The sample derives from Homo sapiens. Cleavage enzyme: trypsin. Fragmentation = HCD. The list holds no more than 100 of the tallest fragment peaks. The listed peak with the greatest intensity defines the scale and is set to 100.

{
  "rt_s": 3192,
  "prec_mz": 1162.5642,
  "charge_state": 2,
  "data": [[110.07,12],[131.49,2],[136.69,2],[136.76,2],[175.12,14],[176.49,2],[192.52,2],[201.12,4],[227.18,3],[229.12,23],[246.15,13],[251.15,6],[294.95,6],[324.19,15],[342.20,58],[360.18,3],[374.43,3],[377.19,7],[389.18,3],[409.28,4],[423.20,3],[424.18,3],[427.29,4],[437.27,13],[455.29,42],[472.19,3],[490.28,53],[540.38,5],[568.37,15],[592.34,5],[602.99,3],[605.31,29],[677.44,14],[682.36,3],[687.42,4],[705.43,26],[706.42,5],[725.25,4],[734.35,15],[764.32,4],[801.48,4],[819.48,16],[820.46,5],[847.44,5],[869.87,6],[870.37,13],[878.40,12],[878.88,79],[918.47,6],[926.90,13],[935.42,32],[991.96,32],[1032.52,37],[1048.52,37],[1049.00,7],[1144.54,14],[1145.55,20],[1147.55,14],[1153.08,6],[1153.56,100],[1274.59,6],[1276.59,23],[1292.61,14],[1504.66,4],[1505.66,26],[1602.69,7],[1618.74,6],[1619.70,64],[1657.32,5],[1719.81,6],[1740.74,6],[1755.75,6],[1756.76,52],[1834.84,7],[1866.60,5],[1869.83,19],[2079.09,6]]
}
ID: EVLLLHNNDQ[Deamidated]DNALEDLMAR [confident]
Modifications: deamidation on Q10
Theoretical neutral mass: 2323.1114 Da
Backbone bonds with an ion: 17 of 19
Source protein: Ubiquitin-associated protein 1 (UBAP1, Q9NZ09)
Residues: 479-498
Taxon: Homo sapiens
Assigned peaks:
175.12,y_1
246.15,y_2
377.19,y_3
490.28,y_4
605.31,y_5
734.35,y_6
847.44,y_7
918.47,y_8
1032.52,y_9
1147.55,y_10
1276.59,y_11
1505.66,y_13
1619.70,y_14
1756.76,y_15
878.88,y_15(2+)
1869.83,y_16
935.42,y_16(2+)
991.96,y_17(2+)
1048.52,y_18(2+)
229.12,b_2
342.20,b_3
455.29,b_4
568.37,b_5
705.43,b_6
819.48,b_7
1292.61,b_11
1719.81,b_15
1834.84,b_16
360.18,y_3-17
1602.69,y_14-17
869.87,y_15-18(2+)
870.37,y_15-17(2+)
926.90,y_16-17(2+)
324.19,b_3-18
437.27,b_4-18
687.42,b_6-18
1274.59,b_11-18
201.12,a_2
427.29,a_4
540.38,a_5
677.44,a_6
1153.56,precursor-18(2+)
227.18,int. LL
251.15,int. LH
110.07,imm(H)